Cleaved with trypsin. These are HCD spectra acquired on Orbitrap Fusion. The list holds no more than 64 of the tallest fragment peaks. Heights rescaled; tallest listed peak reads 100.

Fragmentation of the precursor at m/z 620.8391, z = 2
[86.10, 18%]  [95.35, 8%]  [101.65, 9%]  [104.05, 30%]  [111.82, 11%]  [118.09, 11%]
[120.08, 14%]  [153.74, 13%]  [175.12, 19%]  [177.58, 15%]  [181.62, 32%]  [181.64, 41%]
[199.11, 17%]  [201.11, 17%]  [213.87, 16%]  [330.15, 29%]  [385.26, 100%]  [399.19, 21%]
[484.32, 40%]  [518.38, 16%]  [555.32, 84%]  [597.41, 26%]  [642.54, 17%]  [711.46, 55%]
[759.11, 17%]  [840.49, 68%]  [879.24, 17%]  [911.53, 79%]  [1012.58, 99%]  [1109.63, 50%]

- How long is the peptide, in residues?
  It contains 11 residues.

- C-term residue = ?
  Arginine (R)

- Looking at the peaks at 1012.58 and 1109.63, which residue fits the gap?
  Gap: 97.05 | Match: proline (P) | Residue mass: 97.05

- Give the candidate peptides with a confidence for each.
  MPTAENLVPIR
Assignment confidence: high

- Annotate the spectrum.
  - imm. L/I, 86.10
- imm. M, 104.05
- y1, 175.12
- int(PT), 199.11
- a2, 201.11
- b3, 330.15
- y3, 385.26
- int(PTAE), 399.19
- y4, 484.32
- y10++, 555.32
- y5, 597.41
- y6, 711.46
- y7, 840.49
- y8, 911.53
- y9, 1012.58
- y10, 1109.63